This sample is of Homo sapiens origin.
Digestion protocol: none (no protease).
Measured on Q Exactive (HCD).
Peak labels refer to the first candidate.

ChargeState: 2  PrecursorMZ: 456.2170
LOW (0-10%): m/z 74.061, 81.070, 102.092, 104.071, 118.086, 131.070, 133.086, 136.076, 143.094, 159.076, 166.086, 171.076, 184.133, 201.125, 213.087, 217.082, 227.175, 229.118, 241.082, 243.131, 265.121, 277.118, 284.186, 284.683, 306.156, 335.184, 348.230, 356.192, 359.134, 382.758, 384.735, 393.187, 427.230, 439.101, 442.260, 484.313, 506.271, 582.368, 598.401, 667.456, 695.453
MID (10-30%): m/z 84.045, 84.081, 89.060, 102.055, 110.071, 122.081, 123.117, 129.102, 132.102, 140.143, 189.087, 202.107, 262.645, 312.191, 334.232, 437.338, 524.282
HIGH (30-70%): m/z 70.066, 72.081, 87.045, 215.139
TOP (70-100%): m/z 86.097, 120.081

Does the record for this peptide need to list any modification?
Modified: yes (cyclisation to pyroglutamate on the N-terminus).

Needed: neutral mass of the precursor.
910.419 Da; that is (m/z − 1.00728) times 2.

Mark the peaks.
120.081 (immonium F) | 86.097 (immonium L/I) | 70.066 (immonium P) | 132.102 (y1) | 262.645 (y5++) | 524.282 (y5) | 102.055 (immonium E) | 110.071 (immonium H) | 84.045 (a1) | 356.192 (y3) | 201.125 (y2-H2O) | 306.156 (internal PAH) | 506.271 (y5-H2O) | 241.082 (b2) | 277.118 (internal EF) | 427.230 (y4) | 393.187 (internal PAHS) | 213.087 (a2)

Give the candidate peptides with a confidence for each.
[Gln->pyro-Glu]-QEFPAHSL (firm)

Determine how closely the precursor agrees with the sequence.
Since the calculated m/z is 456.2165, the error works out to +1.1 ppm.

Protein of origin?
Zinc finger and BTB domain-containing protein 32 (ZBTB32, Q9Y2Y4), residues 38 to 45.